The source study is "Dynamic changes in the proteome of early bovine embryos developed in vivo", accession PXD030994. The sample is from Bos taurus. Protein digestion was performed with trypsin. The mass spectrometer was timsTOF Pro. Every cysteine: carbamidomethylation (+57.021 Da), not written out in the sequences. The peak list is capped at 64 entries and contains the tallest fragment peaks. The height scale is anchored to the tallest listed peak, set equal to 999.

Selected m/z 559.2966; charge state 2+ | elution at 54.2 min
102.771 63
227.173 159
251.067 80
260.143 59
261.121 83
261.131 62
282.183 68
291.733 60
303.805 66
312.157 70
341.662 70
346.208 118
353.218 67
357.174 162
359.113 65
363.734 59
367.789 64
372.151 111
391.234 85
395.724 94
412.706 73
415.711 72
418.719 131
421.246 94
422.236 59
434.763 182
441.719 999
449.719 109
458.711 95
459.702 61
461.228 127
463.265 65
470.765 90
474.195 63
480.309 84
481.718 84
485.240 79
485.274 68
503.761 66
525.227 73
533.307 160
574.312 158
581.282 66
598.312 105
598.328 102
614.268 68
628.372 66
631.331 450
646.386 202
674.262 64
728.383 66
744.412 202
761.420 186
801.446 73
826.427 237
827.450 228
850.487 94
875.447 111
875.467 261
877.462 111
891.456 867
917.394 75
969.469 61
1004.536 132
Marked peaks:
y(2)-H2O 260.143
y(2)-NH3 261.121
b(3) 357.174
y(3) 391.234
y(5) 533.307
y(6) 646.386
y(7) 761.420
y(8) 875.467
Best match: LENDIAAIMK
Chance of being right: 0.90
Calculated monoisotopic mass: 1116.5849 Da
Intensity explained: 14%
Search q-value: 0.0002
Protein match: CAP-Gly domain containing linker protein 1 (CLIP1, A0A3Q1MMB2)
Position in protein: 915-924
Measured neutral mass: 1116.579 Da
Residues the ladder does not order: L1-E2, I8-K10
Probable second peptide in the scan: ILM[Oxidation]LGLDAAGK/2 at m/z 559.31, with b(2) 227.173, y(4) 346.208, y(6) 574.312, y(9) 891.456, y(10) 1004.536